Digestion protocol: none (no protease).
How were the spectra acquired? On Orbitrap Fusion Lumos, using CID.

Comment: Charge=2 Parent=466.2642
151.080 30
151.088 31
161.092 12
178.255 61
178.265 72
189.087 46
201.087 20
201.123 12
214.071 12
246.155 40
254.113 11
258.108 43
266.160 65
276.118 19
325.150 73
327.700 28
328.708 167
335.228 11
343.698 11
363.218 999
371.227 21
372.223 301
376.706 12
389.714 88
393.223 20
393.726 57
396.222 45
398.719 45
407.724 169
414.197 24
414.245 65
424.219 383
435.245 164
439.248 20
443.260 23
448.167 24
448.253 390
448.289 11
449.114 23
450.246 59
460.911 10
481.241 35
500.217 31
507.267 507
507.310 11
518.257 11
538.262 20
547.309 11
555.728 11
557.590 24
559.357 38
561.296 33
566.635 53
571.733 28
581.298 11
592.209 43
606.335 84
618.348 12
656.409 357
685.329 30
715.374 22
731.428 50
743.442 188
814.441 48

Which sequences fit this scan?
TSSPVSRVV
Assignment confidence: confident

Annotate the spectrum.
  363.218 y7-H2O 2+
  656.409 y6
  372.223 y7 2+
  743.442 y7
  407.724 b8 2+
  328.708 y6 2+
  814.441 b8
  189.087 b2
  398.719 b8-H2O 2+
  258.108 b3-H2O
  559.357 y5
  443.260 y4-NH3
  715.374 b7
  276.118 b3
  161.092 a2

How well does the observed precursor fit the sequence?
By calculation the m/z is 466.2640, which means an error of +0.4 ppm.